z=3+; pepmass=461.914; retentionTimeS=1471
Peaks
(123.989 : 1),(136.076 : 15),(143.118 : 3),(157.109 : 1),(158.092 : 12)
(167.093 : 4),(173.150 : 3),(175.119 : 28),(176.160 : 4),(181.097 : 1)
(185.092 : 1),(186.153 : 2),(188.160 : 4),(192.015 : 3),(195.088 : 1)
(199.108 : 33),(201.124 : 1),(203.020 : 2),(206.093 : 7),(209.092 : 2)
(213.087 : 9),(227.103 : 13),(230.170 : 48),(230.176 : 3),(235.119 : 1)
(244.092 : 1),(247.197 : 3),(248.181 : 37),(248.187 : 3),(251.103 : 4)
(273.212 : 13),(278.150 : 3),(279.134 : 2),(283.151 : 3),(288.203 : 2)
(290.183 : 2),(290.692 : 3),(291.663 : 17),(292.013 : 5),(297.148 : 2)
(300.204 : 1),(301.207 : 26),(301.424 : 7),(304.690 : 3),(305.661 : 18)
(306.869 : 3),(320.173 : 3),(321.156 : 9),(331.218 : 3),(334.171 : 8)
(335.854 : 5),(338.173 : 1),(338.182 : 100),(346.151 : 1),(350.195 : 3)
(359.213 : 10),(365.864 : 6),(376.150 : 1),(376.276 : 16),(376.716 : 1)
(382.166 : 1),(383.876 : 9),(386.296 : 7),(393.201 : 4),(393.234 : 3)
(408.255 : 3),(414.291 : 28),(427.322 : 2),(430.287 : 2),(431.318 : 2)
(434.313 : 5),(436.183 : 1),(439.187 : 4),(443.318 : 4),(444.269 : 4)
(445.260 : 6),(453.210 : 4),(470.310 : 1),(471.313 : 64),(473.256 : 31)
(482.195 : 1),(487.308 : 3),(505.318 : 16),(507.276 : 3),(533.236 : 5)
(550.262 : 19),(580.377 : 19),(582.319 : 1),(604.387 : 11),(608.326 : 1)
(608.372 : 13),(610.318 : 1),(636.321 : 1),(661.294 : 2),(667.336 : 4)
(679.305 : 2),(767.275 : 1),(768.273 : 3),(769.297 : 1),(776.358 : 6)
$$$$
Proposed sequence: (+229.16)-ALGHPEPDYR
Estimated probability: 0.99
Not ruled out: none found
Bond coverage: 9 of 9
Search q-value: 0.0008
Observed mass: 1382.720 Da
Assigned peaks: y1 = 175.12; y2 = 338.18; y3 = 453.21; y4 = 550.26; y5 = 679.31; y6 = 776.36; b1 = 301.21; b2 = 414.29; b3 = 471.31; b4 = 608.37; b4^2 = 304.69; y1-H2O = 157.11; y1-NH3 = 158.09; y2-H2O = 320.17; y2-NH3 = 321.16; y3-NH3 = 436.18; y4-NH3 = 533.24; y5-H2O = 661.29; a1 = 273.21; a2 = 386.30; a3 = 443.32; a4 = 580.38; int(GH-CO) = 167.09; int(PD-CO) = 185.09; int(GH) = 195.09; int(PE-CO) = 199.11; int(PE-H2O) = 209.09; int(PD) = 213.09; int(PE) = 227.10; int(HP) = 235.12; int(PDY) = 376.15; Y immonium = 136.08; intact tag = 230.17

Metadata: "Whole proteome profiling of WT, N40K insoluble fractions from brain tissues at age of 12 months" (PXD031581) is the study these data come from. Sample species: Mus musculus. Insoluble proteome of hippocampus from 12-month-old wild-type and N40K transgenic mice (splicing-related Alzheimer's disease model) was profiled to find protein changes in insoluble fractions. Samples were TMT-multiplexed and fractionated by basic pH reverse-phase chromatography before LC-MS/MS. Sample details: run type: fraction series; material: hippocampus; time: 12 months of age; extract: RIPA-insoluble fraction (8 M urea, 2% SDS); tmt mix: wild type and N40K transgenic; fraction: 32. Digestion of the proteins employed trypsin. Instrument used: Q Exactive HF. Fragmentation used: HCD.